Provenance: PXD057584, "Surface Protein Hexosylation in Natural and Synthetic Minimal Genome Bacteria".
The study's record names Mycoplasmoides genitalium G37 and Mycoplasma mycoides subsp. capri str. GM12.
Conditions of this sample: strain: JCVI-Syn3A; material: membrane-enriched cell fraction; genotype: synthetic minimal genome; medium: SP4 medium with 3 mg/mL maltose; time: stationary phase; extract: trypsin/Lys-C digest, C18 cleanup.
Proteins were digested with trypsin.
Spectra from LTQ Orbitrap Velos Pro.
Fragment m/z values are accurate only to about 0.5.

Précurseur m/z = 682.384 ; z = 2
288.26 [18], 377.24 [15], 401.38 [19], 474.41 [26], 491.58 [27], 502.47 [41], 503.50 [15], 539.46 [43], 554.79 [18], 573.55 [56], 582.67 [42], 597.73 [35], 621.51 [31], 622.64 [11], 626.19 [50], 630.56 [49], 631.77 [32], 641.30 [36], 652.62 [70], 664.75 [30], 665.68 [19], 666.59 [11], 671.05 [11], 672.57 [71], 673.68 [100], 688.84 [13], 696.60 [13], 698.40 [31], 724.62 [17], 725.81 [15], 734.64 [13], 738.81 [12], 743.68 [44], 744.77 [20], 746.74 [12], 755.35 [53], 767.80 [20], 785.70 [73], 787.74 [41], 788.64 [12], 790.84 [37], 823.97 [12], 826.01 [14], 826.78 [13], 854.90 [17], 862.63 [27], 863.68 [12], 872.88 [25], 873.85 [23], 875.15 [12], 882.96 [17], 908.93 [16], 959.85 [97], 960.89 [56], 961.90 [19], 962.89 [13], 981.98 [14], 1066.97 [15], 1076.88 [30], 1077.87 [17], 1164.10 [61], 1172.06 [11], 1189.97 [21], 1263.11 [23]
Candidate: ISGFSELQTLLR
Chance of being right: 0.99
Could also be: nothing close
Mods: none; Elemental formula: C61H102N16O19; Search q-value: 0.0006; From protein: Helix-turn-helix domain, rpiR family protein (TS59_0043, A0AAE2EIS9); Residues: 64-75; Measured neutral mass: 1362.753 Da; Cleavage: one end was not made by the enzyme; Order taken from the database: G3-F4, S5-E6
Identified fragments: 288.26 [y2], 401.38 [y3], 502.47 [y4], 630.56 [y5], 743.68 [y6], 959.85 [y8], 582.67 [y10(2+)], 626.19 [y11(2+)], 621.51 [b6], 734.64 [b7], 862.63 [b8], 1076.88 [b10], 1189.97 [b11], 474.41 [b5-18], 673.68 [prec-18(2+)], 503.50 [y4 isotope], 622.64 [b6 isotope], 744.77 [y6 isotope], 863.68 [b8 isotope], 960.89 [y8 isotope], 1077.87 [b10 isotope]